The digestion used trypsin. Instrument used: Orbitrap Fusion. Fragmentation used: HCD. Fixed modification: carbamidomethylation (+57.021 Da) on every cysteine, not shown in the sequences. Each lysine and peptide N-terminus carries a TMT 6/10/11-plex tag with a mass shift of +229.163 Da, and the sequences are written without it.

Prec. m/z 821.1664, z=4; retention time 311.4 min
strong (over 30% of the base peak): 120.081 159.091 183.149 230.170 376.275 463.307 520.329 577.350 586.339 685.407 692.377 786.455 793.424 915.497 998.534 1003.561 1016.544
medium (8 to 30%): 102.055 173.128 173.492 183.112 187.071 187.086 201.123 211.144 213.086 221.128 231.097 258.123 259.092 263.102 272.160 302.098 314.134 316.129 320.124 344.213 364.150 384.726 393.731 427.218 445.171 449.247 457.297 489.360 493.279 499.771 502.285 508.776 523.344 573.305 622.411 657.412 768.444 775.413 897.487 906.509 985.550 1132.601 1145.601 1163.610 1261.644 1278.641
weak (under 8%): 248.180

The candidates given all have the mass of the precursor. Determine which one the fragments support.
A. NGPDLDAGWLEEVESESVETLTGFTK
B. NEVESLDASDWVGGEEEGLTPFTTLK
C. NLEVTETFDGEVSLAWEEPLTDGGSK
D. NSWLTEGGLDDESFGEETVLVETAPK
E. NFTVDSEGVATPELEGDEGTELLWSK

C = NLEVTETFDGEVSLAWEEPLTDGGSK. Matching the b and y ions to the spectrum gives 3 for A, 3 for B, 20 for C, 2 for D and 3 for E.

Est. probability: 99%
Assigned peaks: 102.06 = immonium E, 120.08 = immonium F, 159.09 = immonium W, 173.13 = int VT-28, 183.11 = int VT-18, 183.15 = int PL-28, 187.07 = int GE, 201.12 = int VT, 211.14 = int PL, 213.09 = int TE-18, 230.17 = intact tag, 231.10 = int TE, 258.12 = int AW, 259.09 = int EE, 263.10 = int FD, 272.16 = int SLA, 302.10 = int DGE, 316.13 = int WE, 320.12 = int FDG, 344.21 = b1, 364.15 = int TFD, 376.28 = y1, 427.22 = int PLTD, 445.17 = int WEE, 457.30 = b2, 463.31 = y2, 493.28 = y8-18(2+), 502.29 = y8(2+), 520.33 = y3, 577.35 = y4, 586.34 = b3, 657.41 = a4, 685.41 = b4, 692.38 = y5, 768.44 = b5-18, 775.41 = y6-18, 786.46 = b5, 793.42 = y6, 897.49 = b6-18, 906.51 = y7, 915.50 = b6, 985.55 = y8-18, 998.53 = b7-18, 1003.56 = y8, 1016.54 = b7, 1132.60 = y9, 1145.60 = b8-18, 1163.61 = b8, 1261.64 = y10, 1278.64 = b9